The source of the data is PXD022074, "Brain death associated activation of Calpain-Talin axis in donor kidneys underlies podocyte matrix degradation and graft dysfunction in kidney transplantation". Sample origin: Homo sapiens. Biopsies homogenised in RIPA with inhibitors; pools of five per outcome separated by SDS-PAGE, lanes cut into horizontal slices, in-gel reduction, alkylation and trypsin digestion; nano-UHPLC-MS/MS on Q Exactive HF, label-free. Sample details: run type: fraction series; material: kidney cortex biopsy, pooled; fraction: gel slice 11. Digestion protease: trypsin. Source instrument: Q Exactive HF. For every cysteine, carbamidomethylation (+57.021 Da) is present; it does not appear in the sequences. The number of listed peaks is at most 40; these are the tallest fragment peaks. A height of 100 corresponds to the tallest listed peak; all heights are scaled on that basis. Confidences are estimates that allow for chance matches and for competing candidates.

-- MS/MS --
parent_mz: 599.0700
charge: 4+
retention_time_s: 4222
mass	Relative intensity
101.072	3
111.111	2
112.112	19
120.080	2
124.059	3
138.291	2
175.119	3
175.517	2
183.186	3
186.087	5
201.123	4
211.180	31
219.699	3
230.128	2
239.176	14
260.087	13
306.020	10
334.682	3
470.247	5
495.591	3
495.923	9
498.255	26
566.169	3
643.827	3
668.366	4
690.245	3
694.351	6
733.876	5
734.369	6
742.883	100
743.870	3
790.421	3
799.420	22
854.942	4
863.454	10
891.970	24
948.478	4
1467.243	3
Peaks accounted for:
- 101.072: imm(Q)
- 120.080: imm(F)
- 175.119: y1
- 186.087: int GQ
- 201.123: int LS
- 211.180: a2
- 239.176: b2
- 260.087: int SGD
- 470.247: y4
- 495.591: y13³⁺
- 498.255: b5
- 643.827: y11²⁺
- 668.366: b7
- 694.351: y12²⁺
- 733.876: y13-H2O²⁺
- 734.369: y13-NH3²⁺
- 742.883: y13²⁺
- 790.421: y14-H2O²⁺
- 799.420: y14²⁺
- 854.942: y15-NH3²⁺
- 863.454: y15²⁺
- 891.970: y16²⁺
Proposed peptide: (+26.02)-VLSGDLGQLPTGIRDFVEHSAR
Probability correct: 0.40